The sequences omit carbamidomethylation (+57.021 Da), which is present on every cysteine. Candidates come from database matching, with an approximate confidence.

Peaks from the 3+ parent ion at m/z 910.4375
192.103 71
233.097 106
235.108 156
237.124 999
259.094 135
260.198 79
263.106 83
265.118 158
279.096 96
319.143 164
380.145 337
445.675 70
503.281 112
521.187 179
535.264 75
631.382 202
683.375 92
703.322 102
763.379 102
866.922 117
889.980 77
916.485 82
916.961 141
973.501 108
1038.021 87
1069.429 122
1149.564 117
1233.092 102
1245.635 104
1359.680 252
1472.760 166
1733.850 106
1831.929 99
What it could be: {"TYDFEEIVEMLNNEEEIKNEIK": "90%"}
PTMs: none
Theoretical neutral mass: 2728.2789 Da
Bond coverage: 10 of 21
Measured neutral mass: 2728.291 Da
Residues the ladder does not order: T1-Y2, F4-I7, E9-M10, N13-I17, N19-E20, I21-K22
Ion assignments: {"237.12": "a2", "380.15": "b3", "1359.68": "y11", "631.38": "y5", "521.19": "int DFEE", "1472.76": "y12", "265.12": "b2", "259.09": "int EE", "866.92": "y14(2+)", "503.28": "y4", "1245.64": "y10", "1233.09": "y20(2+)", "1831.93": "y15", "279.10": "int YD", "260.20": "y2"}

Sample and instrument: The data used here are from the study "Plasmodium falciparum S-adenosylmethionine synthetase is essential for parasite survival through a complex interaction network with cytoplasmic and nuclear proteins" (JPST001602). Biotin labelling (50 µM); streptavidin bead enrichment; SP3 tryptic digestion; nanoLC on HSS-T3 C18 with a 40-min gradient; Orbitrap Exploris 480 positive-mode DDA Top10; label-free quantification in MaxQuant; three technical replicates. Sample details: organism: Plasmodium falciparum; strain: NF54; extract: streptavidin pull-down of biotinylated proteins; method: nanoLC-MS/MS Orbitrap Exploris 480 DDA positive mode. Protein cleavage by trypsin. Peptide fragmentation: HCD.